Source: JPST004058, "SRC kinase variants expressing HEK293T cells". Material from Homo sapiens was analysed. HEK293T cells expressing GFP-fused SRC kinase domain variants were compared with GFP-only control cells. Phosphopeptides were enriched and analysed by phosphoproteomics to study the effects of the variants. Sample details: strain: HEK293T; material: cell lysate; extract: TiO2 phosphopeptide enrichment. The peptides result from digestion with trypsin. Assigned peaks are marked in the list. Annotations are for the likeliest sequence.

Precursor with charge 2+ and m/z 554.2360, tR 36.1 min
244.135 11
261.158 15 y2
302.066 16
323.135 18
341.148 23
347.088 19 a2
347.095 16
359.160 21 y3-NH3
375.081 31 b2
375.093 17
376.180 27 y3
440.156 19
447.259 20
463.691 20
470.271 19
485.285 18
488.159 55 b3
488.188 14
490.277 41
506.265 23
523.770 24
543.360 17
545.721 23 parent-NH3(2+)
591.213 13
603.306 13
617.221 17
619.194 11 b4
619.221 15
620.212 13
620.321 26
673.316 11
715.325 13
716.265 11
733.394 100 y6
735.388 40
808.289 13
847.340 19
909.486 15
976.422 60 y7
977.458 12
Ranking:
1) MY(ph)LMLDNK (99%)
Molecular formula: C45H75N10O16PS2
Theoretical neutral mass: 1106.4542 Da
Error: +3.0 ppm
Matched intensity: 40%
Bonds covered: 6 of 7
Observed mass: 1106.457 Da